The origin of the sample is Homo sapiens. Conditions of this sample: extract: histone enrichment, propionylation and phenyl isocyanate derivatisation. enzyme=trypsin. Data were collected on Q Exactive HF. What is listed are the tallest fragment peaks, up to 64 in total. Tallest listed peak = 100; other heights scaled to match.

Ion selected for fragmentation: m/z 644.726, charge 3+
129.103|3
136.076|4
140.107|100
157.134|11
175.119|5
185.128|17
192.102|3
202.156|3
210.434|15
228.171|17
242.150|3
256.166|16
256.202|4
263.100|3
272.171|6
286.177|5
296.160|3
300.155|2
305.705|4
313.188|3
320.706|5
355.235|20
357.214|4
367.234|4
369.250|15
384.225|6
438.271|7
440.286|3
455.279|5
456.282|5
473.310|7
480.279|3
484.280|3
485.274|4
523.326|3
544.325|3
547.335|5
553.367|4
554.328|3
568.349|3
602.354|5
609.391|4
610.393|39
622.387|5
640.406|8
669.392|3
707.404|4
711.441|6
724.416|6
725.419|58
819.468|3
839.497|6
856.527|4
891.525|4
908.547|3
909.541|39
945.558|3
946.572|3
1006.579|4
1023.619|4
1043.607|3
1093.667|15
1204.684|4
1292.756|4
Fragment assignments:
175.119 → y1 +R
455.279 → y8^2+
256.166 → b2 +K[Propionyl]A
384.225 → b3 +Q
485.274 → b4 +T
1023.619 → b8
157.134 → a1
228.171 → a2
First choice: K[Propionyl]AQTQLK[Propionyl]LPIVPSLQR
Confidence in the match: unlikely
Next best: K[Propionyl]AQTQLLK[Propionyl]PIVPSLQR - unlikely
The order of two neighbouring residues is in doubt.
Neutral mass: 1931.156 Da